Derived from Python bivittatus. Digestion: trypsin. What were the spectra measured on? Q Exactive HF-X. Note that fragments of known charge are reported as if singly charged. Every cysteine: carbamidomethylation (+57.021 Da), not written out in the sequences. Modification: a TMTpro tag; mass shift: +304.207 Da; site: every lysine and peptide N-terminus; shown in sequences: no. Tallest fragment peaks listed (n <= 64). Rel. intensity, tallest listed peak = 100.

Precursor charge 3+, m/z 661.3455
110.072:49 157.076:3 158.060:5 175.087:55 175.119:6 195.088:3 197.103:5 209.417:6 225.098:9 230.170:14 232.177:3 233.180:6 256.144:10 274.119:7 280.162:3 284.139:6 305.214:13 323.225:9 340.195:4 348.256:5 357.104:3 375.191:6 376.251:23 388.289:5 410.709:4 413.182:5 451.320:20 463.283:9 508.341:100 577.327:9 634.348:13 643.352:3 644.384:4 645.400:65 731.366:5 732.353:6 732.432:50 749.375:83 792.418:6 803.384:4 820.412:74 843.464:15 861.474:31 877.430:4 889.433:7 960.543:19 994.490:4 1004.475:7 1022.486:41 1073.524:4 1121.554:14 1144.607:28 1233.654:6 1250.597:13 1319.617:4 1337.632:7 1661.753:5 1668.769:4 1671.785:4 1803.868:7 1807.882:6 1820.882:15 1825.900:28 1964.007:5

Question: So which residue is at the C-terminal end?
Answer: Lysine (K)

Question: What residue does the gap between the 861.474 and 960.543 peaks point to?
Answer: The gap equals 99.069 and corresponds to valine (V), which has a residue mass of 99.068.

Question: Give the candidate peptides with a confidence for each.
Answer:
#1 ASNGDAW(+15.99)VESHGK (confidence 90%)

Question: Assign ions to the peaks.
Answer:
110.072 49 immonium H
157.076 3 ?
158.060 5 ?
175.087 55 ?
175.119 6 ?
195.088 3 int(HG)
197.103 5 int(SH-CO)
209.417 6 ?
225.098 9 int(SH)
230.170 14 ?
232.177 3 ?
233.180 6 ?
256.144 10 ?
274.119 7 int(AW(+15.99))
280.162 3 ?
284.139 6 ?
305.214 13 whole tag
323.225 9 ?
340.195 4 ?
348.256 5 a1
357.104 3 ?
375.191 6 ?
376.251 23 b1
388.289 5 ?
410.709 4 ?
413.182 5 ?
451.320 20 y1
463.283 9 b2
508.341 100 y2
577.327 9 b3
634.348 13 b4
643.352 3 ?
644.384 4 ?
645.400 65 y3
731.366 5 b5-H2O
732.353 6 b5-NH3
732.432 50 y4
749.375 83 b5
792.418 6 a6
803.384 4 b6-NH3
820.412 74 b6
843.464 15 y5-H2O
861.474 31 y5
877.430 4 ?
889.433 7 ?
960.543 19 y6
994.490 4 a7
1004.475 7 b7-H2O
1022.486 41 b7
1073.524 4 ?
1121.554 14 b8
1144.607 28 y7-H2O
1233.654 6 y8
1250.597 13 b9
1319.617 4 b10-H2O
1337.632 7 b10
1661.753 5 ?
1668.769 4 ?
1671.785 4 ?
1803.868 7 ?
1807.882 6 ?
1820.882 15 ?
1825.900 28 ?
1964.007 5 ?

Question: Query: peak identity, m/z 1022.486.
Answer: The signal at m/z 1022.486 corresponds to b7, namely the first 7 residues (ASNGDAW), charge 1+.

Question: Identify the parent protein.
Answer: Stress-70 protein, mitochondrial (LOC103051062, A0A9F2WH82), residues 141 to 153.